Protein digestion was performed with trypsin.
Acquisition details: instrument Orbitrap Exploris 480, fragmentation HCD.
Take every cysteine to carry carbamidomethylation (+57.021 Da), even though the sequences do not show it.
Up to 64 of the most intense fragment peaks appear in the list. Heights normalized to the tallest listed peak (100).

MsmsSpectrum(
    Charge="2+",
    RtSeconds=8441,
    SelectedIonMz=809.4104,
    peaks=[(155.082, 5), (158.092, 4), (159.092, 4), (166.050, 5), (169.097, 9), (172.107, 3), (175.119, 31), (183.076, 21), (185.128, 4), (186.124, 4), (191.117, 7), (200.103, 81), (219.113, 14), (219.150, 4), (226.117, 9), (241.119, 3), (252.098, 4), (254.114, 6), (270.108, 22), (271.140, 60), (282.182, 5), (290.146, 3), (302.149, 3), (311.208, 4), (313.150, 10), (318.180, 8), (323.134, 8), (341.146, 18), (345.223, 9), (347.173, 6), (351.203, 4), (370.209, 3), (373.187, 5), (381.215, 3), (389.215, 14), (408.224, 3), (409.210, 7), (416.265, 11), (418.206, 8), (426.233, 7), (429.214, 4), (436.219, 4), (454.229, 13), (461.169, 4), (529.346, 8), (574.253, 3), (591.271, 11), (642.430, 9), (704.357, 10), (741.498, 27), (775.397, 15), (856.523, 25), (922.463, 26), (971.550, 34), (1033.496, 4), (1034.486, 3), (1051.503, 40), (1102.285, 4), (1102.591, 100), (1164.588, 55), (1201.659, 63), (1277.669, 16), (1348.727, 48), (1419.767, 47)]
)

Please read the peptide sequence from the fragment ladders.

The precursor m/z of 809.4104 at charge 2+ translates to a neutral mass of 1616.806 Da.

y ions, from the C-terminus, starting at water plus a proton (19.018):
y1 175.119: +156.101 = R
y2 290.146: +115.027 = D
y3 389.215: +99.069 = V
y5 591.271: +202.056 = a gap, perhaps D + S
y6 704.357: +113.086 = L/I
y7 775.397: +71.040 = A
y8 922.463: +147.066 = F
y9 1051.503: +129.040 = E
y10 1164.588: +113.085 = L/I
y11 1277.669: +113.081 = L/I
Difference between MH+ and the last y ion: 340.14 = an unread stretch

b series, N-terminal residue first, counted from a proton (1.007):
b? 270.108: +269.101 = an unread stretch
b? 341.146: +71.038 = A
b? 454.229: +113.083 = L/I

These singly charged ions give only part of the sequence: [269.101 Da]ALLEFAL[202.056 Da]VDR. L is written for L/I.

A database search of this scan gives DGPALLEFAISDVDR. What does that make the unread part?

DGP weighs 269.101, for the gap of 269.101.
SD weighs 202.059, for the gap of 202.056.
The peptide's calculated mass is 1616.805 Da.

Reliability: near certain
Peak identities:
175.119	y_1
290.146	y_2
389.215	y_3
591.271	y_5
704.357	y_6
775.397	y_7
922.463	y_8
1051.503	y_9
1164.588	y_10
1277.669	y_11
270.108	b_3
341.146	b_4
454.229	b_5
158.092	y_1-NH3
1033.496	y_9-H2O
1034.486	y_9-NH3
252.098	b_3-H2O
323.134	b_4-H2O
436.219	b_5-H2O
313.150	a_4
426.233	a_5
226.117	int GPA
282.182	int PAL
Probable co-eluting peptide: AQAFVMDDVLLAGLR, 2+, precursor 809.94. Ions: b_2 200.103, b_3 271.140, y_3 345.223, b_4 418.206, y_5 529.346, y_6 642.430, y_7 741.498, y_8 856.523, y_9 971.550, y_10 1102.591, y_11 1201.659, y_12 1348.727, y_13 1419.767